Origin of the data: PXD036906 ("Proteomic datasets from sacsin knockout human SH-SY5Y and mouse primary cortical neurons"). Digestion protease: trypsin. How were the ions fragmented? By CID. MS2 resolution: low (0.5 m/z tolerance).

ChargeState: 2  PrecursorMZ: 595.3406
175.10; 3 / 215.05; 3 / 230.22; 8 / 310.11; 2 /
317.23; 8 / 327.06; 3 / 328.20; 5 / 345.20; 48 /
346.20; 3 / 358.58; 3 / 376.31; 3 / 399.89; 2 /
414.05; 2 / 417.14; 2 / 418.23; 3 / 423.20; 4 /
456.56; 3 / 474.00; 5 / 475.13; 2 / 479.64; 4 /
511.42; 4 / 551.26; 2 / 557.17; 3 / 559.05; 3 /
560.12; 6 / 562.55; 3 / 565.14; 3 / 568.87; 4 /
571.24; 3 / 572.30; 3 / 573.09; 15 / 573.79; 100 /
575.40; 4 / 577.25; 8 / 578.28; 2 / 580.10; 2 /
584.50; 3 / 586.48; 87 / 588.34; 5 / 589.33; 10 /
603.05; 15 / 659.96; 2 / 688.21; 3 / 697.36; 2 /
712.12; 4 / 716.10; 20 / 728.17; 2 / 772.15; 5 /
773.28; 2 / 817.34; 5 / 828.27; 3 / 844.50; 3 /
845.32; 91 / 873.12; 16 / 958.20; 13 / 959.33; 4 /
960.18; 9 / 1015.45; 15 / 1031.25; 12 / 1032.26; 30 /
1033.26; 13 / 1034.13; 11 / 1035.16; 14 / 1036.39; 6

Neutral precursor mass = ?
Neutral mass: 1188.667 Da; formula: (m/z − 1.00728) × 2.

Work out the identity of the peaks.
y1 +R (175.10), y3 +LG (345.20), y4 +E (474.00), y7 +GQL (772.15), y8 +T (873.12), b1 +[TMT6plex]-S (317.23), b2 +T (418.23), b4 +GQ (603.05), b5 +L (716.10), b6 +E (845.32), b7 +L (958.20), b8 +G (1015.45), y3-H2O (327.06), y6-H2O (697.36), b6-NH3 (828.27), precursor-H2O^2 (586.48), y7 isotope (773.28), b7 isotope (959.33)

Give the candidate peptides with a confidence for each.
[TMT6plex]-STGQLELGR (confidence 99%)

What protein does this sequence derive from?
Arf-GAP with GTPase, ANK repeat and PH domain-containing protein 1 (Agap1, E9Q3K3), residues 92 to 100.

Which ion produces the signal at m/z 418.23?
Assignment for m/z 418.23: b2, i.e. the first 2 residues (ST), charge 1+.

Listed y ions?
y1, y3, y4, y7 and y8.

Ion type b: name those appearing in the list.
b1, b2, b4, b5, b6, b7 and b8.